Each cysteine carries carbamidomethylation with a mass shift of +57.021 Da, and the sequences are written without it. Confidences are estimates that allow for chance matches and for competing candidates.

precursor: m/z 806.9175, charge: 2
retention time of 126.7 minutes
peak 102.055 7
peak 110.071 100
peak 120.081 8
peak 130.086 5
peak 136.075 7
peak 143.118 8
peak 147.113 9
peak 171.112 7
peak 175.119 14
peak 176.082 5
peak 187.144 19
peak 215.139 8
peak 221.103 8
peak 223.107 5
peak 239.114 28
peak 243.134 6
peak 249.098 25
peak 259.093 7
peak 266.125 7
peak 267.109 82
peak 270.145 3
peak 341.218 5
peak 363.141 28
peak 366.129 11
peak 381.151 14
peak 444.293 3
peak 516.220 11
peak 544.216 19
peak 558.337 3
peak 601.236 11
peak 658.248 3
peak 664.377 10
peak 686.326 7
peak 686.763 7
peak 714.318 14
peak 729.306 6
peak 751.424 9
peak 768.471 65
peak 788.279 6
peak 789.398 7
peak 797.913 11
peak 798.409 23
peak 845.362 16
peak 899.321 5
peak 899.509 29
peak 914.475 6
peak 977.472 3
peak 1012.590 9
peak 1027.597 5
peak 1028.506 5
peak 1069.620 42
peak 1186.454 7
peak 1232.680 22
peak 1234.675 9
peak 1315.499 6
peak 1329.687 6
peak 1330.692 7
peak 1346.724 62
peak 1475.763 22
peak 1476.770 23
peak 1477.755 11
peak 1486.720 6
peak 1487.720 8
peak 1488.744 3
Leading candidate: HENYGLMPLNGVLR, probability 0.99
Mods: none
Molecular formula: C71H113N21O20S
Precursor error: +0.8 ppm
Intensity explained: 76%
Cleavages seen: 10 of 13
Protein match: Flavin-containing monooxygenase 3 (FMO3, P31513)
Protein positions: 266-279
Taxon: Homo sapiens
Order not fixed by the main ion series: P8-L9, G11-L13
Marked peaks: 102.055 (immonium E); 110.071 (immonium H); 136.075 (immonium Y); 143.118 (GL-CO internal); 171.112 (GL internal); 175.119 (y1); 239.114 (a2); 249.098 (b2-H2O); 267.109 (b2); 363.141 (b3-H2O); 381.151 (b3); 444.293 (y4); 516.220 (a4); 544.216 (b4); 558.337 (y5); 601.236 (b5); 686.326 (a6); 714.318 (b6); 768.471 (y7); 797.913 (p-H2O^2); 798.409 (p-NH3^2); 845.362 (b7); 899.509 (y8); 1012.590 (y9); 1069.620 (y10); 1232.680 (y11); 1329.687 (y12-NH3); 1330.692 (y12-NH3+i); 1346.724 (y12); 1475.763 (y13); 1476.770 (y13+i)

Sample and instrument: Taxon: Homo sapiens. Digested with trypsin. Fragmentation was carried out by HCD.